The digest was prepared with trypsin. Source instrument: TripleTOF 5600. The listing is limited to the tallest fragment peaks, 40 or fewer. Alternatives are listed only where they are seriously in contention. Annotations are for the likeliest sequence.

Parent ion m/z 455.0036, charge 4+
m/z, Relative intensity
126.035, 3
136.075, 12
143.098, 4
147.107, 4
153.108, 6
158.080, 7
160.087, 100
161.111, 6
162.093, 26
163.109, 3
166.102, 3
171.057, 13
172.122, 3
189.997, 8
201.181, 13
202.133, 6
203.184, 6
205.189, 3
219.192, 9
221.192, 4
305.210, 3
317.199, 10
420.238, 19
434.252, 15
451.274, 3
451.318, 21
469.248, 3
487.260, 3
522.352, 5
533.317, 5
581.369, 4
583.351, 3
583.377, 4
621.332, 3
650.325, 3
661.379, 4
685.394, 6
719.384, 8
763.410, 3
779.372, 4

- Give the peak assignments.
  451.32 = y1 +K[+304.2054], 522.35 = y2 +A, 420.24 = b1 +[+304.2054]-D, 533.32 = b2 +L, 661.38 = b3 +Q, 317.20 = y3-NH3^2, 136.08 = imm Y, 305.21 = whole tag

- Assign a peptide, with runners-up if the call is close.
  [+304.2054]-DLQQYQSQAK[+304.2054]
Est. probability: 0.99
Lower-ranked matches: none

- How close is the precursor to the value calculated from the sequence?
  Theory gives m/z 455.0058; the error is then -4.8 ppm.

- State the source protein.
  Vesicle-trafficking protein SEC22b (Sec22b, O08547), residues 29 to 38.

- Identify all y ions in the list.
  y1 and y2.

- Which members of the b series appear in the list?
  b1, b2 and b3.